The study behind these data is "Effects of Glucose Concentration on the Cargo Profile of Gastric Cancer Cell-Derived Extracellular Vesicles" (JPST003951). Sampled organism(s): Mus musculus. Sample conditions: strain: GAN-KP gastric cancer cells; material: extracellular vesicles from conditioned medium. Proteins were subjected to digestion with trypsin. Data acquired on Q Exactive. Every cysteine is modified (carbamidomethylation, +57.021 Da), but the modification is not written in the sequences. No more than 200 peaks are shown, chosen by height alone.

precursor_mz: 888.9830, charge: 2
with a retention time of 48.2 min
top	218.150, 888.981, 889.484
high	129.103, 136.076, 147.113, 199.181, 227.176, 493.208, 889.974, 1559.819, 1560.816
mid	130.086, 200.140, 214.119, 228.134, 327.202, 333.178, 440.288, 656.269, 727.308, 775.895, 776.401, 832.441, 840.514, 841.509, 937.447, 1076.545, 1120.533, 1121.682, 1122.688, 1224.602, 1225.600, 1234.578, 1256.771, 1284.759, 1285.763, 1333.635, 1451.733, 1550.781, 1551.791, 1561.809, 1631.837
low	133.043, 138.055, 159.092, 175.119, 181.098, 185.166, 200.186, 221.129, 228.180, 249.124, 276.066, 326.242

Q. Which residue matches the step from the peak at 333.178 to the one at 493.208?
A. The spacing comes out at 160.030. That corresponds to cysteine (C) with carbamidomethylation, residue mass 160.031.

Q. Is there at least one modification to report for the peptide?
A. No.

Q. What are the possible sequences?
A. LIVNLMRPLAYCDAK 0.99

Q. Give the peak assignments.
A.
ion	m/z
precursor^2 isotope	889.48
precursor^2	888.98
y2	218.15
b2	227.18
a2	199.18
b13	1559.82
y1-18	129.10
b13 isotope	1560.82
y1	147.11
y4	493.21
imm Y	136.08
b7	840.51
y12	1451.73
y1-17	130.09
b11	1284.76
y8	937.45
b10	1121.68
y13^2 isotope	776.40
y5	656.27
y13^2	775.90
y3	333.18
y13 isotope	1551.79
y10	1224.60
b11 isotope	1285.76
b4	440.29
int NL	228.13
y13	1550.78
y6	727.31
y10 isotope	1225.60
y2-18	200.14
int IVN	327.20
y14^2	832.44
b13 2nd isotope	1561.81
b10 isotope	1122.69
int VN	214.12
b3	326.24
b2 isotope	228.18
int CD	276.07
a2 isotope	200.19
imm C(cam)	133.04